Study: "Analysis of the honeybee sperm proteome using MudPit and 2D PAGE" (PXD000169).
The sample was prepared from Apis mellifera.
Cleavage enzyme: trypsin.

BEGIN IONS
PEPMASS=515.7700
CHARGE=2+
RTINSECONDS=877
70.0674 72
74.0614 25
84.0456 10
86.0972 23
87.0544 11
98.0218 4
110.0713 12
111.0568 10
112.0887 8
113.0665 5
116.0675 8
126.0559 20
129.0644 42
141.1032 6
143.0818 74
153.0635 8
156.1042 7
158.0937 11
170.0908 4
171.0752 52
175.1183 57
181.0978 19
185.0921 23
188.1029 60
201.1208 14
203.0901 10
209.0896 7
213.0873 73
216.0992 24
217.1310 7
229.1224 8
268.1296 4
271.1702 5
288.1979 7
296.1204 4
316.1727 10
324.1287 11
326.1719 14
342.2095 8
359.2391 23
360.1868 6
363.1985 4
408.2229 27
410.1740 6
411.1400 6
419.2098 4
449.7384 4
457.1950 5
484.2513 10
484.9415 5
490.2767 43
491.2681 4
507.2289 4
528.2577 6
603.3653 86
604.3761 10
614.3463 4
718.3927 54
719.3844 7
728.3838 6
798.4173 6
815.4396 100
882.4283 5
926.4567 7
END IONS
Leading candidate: NTPDIMALR (99%)
Modifications: none; Precursor mass error: -2.2 ppm; Explained intensity: 66%; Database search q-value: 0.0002; Neutral mass: 1029.525 Da
Assignments: imm(P) 70.07, imm(T) 74.06, imm(L/I) 86.10, a1 87.05, imm(R-NH3) 112.09, y1-NH3 158.09, y1 175.12, internal-PD-CO 185.09, a2 188.10, internal-PD 213.09, b2 216.10, y2-NH3 271.17, y2 288.20, b3-NH3 296.12, internal-IMA 316.17, internal-PDI 326.17, y3-NH3 342.21, y3 359.24, y7++ 408.22, b4-H2O 410.17, b4-NH3 411.14, y8-H2O++ 449.74, y4 490.28, y5 603.37, y5 isotope 604.38, y6 718.39, y6 isotope 719.38, y7-NH3 798.42, y7 815.44